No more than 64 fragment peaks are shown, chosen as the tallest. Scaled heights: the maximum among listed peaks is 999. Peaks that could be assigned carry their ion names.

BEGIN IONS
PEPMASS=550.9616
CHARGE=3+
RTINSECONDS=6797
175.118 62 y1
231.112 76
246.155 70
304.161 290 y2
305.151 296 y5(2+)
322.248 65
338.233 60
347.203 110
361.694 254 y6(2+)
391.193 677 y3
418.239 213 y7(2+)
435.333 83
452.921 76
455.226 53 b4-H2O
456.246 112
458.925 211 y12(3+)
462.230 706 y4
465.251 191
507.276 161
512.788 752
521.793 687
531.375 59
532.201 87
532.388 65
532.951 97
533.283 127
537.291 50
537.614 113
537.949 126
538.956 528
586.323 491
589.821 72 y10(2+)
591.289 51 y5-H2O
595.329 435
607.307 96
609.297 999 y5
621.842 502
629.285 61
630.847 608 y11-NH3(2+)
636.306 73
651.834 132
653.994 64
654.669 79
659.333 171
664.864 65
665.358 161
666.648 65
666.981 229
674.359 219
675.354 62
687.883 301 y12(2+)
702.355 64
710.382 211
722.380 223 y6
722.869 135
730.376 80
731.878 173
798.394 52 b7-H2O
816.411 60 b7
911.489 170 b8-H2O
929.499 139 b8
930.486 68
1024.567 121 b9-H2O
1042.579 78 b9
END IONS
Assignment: EFPVTELLLFASER (0.99)
Modified residues: none | Molecular formula: C77H119N17O23 | Mass error: -2.1 ppm | Neutral mass: 1649.863 Da

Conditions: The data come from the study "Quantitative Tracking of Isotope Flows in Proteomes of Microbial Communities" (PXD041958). Experimental condition: organism: acid mine drainage microbial community; material: biofilm; time: time point 0; setting: laboratory bioreactor, 40 °C, aerobic. Protease: trypsin. Peptides were fragmented with CID and the spectra were recorded on LTQ Orbitrap Velos.